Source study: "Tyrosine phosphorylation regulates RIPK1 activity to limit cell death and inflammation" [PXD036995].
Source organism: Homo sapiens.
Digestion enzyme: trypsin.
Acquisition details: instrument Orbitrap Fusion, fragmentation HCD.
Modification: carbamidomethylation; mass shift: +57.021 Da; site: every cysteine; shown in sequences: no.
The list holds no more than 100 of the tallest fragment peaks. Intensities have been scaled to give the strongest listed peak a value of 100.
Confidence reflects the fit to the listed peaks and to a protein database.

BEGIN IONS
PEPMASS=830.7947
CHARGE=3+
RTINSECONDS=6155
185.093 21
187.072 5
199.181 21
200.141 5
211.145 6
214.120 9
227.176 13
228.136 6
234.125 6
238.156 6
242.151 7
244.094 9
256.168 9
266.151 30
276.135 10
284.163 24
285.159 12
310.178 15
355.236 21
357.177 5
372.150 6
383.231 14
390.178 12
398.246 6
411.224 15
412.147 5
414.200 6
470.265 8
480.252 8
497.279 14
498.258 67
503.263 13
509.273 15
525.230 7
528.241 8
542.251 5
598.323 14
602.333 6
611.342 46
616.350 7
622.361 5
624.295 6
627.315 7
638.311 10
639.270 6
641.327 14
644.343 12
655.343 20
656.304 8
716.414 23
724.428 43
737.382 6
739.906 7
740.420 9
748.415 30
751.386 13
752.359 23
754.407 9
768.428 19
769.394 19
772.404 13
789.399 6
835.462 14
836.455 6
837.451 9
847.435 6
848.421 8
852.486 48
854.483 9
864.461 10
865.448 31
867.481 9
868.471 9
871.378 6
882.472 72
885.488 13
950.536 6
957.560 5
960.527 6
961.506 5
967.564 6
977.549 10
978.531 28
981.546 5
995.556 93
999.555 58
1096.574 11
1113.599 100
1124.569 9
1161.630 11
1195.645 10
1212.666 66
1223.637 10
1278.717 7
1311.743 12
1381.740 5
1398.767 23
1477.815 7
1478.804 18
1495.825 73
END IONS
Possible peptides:
1. LLQDQGLNIPSVVNFQIISTYK: 99%
Mods: none
Formula: C114H184N28O34
Calculated monoisotopic mass: 2489.3530 Da
Bonds covered: 19 of 21
Source protein: Zinc finger CCCH-type antiviral protein 1-like (ZC3HAV1L, Q96H79)
Protein positions: 221-242
Organism: Homo sapiens
Residues the ladder does not order: Y21-K22
Identified fragments: {"185.09": "int(PS)", "199.18": "a2", "200.14": "int(LN-CO)", "211.15": "int(IP)", "214.12": "int(VN)", "227.18": "b2", "228.14": "int(LN)", "242.15": "int(LQ)", "244.09": "int(QD)", "266.15": "int(PSV-H2O)", "276.14": "int(FQ)", "284.16": "int(PSV)", "285.16": "int(GLN)", "310.18": "y2", "355.24": "b3", "357.18": "int(LQD)", "372.15": "int(QDQ)", "383.23": "int(PSVV)", "390.18": "int(NFQ)", "411.22": "y3", "414.20": "int(DQGL)", "470.27": "b4", "480.25": "y4-H2O", "498.26": "y4", "503.26": "int(NFQI)", "598.32": "b5", "611.34": "y5", "638.31": "b6-NH3", "644.34": "int(PSVVNF)", "655.34": "b6", "724.43": "y6", "739.91": "y13-NH3^2", "748.42": "y13^2", "768.43": "b7", "835.46": "y7-NH3", "852.49": "y7", "854.48": "a8", "864.46": "b8-H2O", "865.45": "b8-NH3", "882.47": "b8", "967.56": "a9", "977.55": "b9-H2O", "978.53": "b9-NH3", "981.55": "y8-H2O", "995.56": "b9", "999.56": "y8", "1096.57": "y9-NH3", "1113.60": "y9", "1161.63": "b11-H2O", "1195.65": "y10-NH3", "1212.67": "y10", "1278.72": "b12", "1311.74": "y11", "1381.74": "y12-NH3", "1398.77": "y12", "1477.82": "y13-H2O", "1478.80": "y13-NH3", "1495.83": "y13"}